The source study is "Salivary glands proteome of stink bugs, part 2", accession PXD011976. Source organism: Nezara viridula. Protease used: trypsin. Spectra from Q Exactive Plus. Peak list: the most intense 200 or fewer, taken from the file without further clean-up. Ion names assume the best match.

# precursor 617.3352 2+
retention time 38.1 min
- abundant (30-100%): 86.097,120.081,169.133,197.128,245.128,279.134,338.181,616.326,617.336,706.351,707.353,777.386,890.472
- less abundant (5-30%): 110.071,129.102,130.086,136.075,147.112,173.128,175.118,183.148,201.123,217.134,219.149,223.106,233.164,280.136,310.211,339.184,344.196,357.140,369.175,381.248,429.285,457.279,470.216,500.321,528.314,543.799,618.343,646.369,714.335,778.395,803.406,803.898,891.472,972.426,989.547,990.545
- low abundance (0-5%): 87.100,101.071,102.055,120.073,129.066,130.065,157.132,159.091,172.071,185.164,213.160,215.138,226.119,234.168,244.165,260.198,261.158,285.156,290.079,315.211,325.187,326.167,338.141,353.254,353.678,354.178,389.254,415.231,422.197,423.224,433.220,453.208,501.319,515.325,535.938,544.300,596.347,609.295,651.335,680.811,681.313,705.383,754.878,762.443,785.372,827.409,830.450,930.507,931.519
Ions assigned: y1 (175.118); y2 (338.181); y3 (453.208); y5 (609.295); y6 (706.351); y6 2+ (353.678); y7 (777.386); y8 (890.472); y9 (989.547); y10 2+ (543.799); b2 (245.128); b3 (344.196); b4 (457.279); b5 (528.314); a2 (217.134); a4 (429.285); a5 (500.321); precursor 2+ (617.336); internal PV-CO (169.133); internal VL-CO (185.164); internal PV (197.128); internal VL (213.160); internal APG (226.119); internal PVL (310.211); internal APGV (325.187); internal PGVD (369.175); internal PVLA (381.248); L/I immonium (86.097); F immonium (120.081); Y immonium (136.075); L/I immonium iso1 (87.100); y2 iso1 (339.184); y6 2+ iso1 (354.178); y10 2+ iso1 (544.300); y6 iso1 (707.353); y7 iso1 (778.395); y8 iso1 (891.472); y9 iso1 (990.545)
Interpretation: FPVLAPGVDYR (confident, 99%)
Formula: C59H88N14O15
Precursor error: +0.4 ppm
Share of listed intensity explained: 70%
Backbone bonds with an ion: 9 of 10
Protein: Sortilin-related receptor (NEZAVI_LOCUS730, A0A9P0E3D8)
Taxon: Nezara viridula
Measured neutral mass: 1232.656 Da
Order taken from the database: G7-V8